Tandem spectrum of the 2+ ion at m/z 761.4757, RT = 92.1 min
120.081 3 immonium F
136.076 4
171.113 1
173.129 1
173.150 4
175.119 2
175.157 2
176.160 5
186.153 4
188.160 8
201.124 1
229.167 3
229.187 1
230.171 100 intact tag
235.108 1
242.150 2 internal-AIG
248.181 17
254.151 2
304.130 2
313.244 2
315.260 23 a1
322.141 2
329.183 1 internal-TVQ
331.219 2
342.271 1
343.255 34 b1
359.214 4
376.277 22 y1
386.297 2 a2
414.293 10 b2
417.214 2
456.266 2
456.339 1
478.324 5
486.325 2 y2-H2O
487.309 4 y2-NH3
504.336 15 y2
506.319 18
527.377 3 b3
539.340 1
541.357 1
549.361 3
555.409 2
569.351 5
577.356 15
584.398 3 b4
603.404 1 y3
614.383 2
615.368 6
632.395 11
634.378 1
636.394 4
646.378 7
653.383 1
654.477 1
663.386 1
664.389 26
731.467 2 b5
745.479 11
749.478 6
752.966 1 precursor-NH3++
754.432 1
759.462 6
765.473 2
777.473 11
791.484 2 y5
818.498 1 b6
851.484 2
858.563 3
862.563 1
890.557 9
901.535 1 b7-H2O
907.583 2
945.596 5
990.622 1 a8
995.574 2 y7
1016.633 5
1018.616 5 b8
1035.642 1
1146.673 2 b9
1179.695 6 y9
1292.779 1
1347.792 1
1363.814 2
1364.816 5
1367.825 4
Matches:
- [TMT6plex]-LAIGFSTVQK[TMT6plex] (prob. 99%)
PTMs: a TMT 6/10/11-plex tag on the N-terminus and a TMT 6/10/11-plex tag on K10; Chemical formula: C65[13C]8H122N14[15N]2O18; Calculated mass: 1520.9332 Da; Precursor error: +2.4 ppm; Protein match: Neurexin-1 (Nrxn1, Q9CS84); Measured neutral mass: 1520.937 Da; Order taken from the database: none

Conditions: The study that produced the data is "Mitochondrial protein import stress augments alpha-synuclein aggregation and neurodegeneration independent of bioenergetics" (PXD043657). The specimen is from Mus musculus. Sample details: material: spinal cord, Triton X-100 insoluble fraction; extract: 0.5% Triton X-100 insoluble fraction. Peptides were generated by digestion with trypsin. The mass spectrometer used for acquisition was Orbitrap Fusion Lumos.